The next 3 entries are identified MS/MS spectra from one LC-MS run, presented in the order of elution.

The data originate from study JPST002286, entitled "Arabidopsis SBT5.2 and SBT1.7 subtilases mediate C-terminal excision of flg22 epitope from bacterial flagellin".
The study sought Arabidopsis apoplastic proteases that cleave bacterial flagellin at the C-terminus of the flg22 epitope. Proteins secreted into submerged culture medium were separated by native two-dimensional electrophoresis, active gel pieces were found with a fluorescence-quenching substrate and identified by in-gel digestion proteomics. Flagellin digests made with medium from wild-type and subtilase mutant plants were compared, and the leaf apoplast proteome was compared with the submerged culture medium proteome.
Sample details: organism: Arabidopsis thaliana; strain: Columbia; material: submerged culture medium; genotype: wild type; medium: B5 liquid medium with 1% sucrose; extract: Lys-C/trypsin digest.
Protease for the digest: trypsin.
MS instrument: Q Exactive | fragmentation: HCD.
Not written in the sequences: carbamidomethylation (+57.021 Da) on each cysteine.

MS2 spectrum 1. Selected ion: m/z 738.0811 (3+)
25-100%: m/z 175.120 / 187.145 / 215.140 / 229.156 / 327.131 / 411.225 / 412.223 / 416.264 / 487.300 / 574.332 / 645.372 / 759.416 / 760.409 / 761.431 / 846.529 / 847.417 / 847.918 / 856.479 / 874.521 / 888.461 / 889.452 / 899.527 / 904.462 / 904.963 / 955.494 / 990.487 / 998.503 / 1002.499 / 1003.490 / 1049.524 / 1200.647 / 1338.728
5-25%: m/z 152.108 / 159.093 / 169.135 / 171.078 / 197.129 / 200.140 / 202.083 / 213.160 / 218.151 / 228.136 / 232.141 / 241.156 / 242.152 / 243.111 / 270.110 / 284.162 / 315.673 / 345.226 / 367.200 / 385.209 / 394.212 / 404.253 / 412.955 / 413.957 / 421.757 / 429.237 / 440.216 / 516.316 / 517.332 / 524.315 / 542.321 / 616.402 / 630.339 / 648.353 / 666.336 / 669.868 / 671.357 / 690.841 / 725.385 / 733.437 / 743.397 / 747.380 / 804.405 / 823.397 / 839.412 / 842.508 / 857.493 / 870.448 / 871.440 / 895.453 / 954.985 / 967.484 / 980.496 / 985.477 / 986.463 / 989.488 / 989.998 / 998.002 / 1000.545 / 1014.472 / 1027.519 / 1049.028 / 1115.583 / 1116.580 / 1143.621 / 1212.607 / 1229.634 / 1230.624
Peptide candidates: {"RYNITLLPGDGIGPEVISVAK": "99%"}
Mass error: -2.2 ppm
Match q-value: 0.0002
Measured neutral mass: 2211.221 Da
Fragment annotation:
200.140: y2-H2O
218.151: y2
315.673: b5-H2O^2
404.253: y4
421.757: y8^2
517.332: y5
616.402: y6
630.339: b5-H2O
648.353: b5
669.868: y14^2
725.385: b14-H2O^2
733.437: a6
761.431: b6
842.508: y8
846.529: a7
857.493: b7-NH3
874.521: b7
899.527: y9
1143.621: b10
1200.647: b11
1338.728: y14

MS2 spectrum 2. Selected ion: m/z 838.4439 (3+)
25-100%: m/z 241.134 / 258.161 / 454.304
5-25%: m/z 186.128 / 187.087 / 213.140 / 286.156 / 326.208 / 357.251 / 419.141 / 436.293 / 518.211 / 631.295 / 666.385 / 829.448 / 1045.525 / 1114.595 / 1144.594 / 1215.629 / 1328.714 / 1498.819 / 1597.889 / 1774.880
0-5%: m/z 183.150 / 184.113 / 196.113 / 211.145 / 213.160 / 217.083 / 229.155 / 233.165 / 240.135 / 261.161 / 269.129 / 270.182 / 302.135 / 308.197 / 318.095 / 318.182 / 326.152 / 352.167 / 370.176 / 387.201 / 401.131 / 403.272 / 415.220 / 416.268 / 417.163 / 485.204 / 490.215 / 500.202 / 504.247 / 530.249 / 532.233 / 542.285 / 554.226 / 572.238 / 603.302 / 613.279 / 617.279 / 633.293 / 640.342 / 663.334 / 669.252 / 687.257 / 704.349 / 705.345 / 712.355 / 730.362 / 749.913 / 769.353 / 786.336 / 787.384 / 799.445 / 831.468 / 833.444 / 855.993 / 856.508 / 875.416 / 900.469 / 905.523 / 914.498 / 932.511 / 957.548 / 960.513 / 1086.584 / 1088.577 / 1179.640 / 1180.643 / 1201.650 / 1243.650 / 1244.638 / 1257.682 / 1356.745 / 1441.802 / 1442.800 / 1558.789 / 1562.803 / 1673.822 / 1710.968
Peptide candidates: {"WVTDSDVIVGILEEKYPDPPLK": "99%"}
Mass error: -0.1 ppm
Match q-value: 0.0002
Measured neutral mass: 2512.310 Da
Fragment annotation:
183.150: internal PL-CO
211.145: internal PL
213.160: internal VI
217.083: internal TD
258.161: a2
270.182: internal IVG
286.156: b2
302.135: internal SDV
308.197: internal PPL
318.095: internal DSD
357.251: y3
387.201: b3
415.220: internal SDVI
417.163: internal DSDV
419.141: internal TDSD
436.293: y4-H2O
454.304: y4
504.247: internal KYPD
666.385: y6
749.913: y13^2
799.445: y14^2
829.448: y7
855.993: y15^2
905.523: y16^2
957.548: y8
1086.584: y9
1114.595: y20^2
1215.629: y10
1328.714: y11
1441.802: y12
1442.800: y12 M+1
1498.819: y13
1597.889: y14
1710.968: y15

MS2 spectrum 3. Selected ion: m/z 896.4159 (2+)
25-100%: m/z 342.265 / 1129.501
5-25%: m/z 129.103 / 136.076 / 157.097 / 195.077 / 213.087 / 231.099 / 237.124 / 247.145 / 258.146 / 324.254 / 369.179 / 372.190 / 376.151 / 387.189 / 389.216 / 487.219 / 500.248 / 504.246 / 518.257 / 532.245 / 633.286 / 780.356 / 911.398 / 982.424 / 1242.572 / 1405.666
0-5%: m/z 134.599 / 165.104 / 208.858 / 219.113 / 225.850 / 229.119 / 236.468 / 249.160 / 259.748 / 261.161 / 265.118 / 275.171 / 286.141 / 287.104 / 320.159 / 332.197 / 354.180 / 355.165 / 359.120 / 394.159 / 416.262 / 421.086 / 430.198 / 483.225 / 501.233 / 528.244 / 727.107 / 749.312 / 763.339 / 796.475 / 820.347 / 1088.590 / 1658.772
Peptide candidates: {"GVETYLFAMFDENQK": "99%"}
Mass error: -0.7 ppm
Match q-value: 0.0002
Measured neutral mass: 1790.817 Da
Fragment annotation:
129.103: a2
136.076: imm. Y
157.097: b2
213.087: internal ET-H2O
219.113: internal FA
229.119: internal VE
231.099: internal ET
237.124: internal TY-CO
258.146: a3
261.161: internal LF
265.118: internal TY
275.171: y2
286.141: b3
332.197: internal LFA
359.120: internal DEN
369.179: b4-H2O
372.190: y3-NH3
376.151: internal ETY-H2O
387.189: b4
389.216: y3
394.159: internal ETY
500.248: y4-H2O
501.233: y4-NH3
518.257: y4
532.245: b5-H2O
633.286: y5
763.339: y6-NH3
780.356: y6
911.398: y7
982.424: y8
1129.501: y9
1242.572: y10
1405.666: y11